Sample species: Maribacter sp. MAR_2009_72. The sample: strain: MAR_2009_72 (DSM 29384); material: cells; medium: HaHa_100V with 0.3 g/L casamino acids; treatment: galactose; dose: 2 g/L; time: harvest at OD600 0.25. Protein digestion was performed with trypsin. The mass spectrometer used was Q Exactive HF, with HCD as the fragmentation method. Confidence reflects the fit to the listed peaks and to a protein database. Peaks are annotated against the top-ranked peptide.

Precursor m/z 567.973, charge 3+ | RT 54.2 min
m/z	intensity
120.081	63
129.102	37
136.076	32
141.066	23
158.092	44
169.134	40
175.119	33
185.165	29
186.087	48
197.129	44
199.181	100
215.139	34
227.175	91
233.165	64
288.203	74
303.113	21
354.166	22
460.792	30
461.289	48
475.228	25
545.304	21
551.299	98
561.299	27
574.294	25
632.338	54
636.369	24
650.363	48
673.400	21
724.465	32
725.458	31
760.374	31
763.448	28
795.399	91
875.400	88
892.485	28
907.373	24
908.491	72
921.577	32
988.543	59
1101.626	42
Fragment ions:
a2: 158.09
y1: 175.12
b2: 186.09
y2: 288.20
internal-NMG: 303.11
y4: 545.30
y11++: 636.37
y5: 673.40
y8: 988.54
y9: 1101.63
ID: NANMGLISDIKQELR, 0.45; else NANMGIISDIKQELR, 0.45
I/L variants: identical fragment masses.
Precursor neutral mass: 1700.897 Da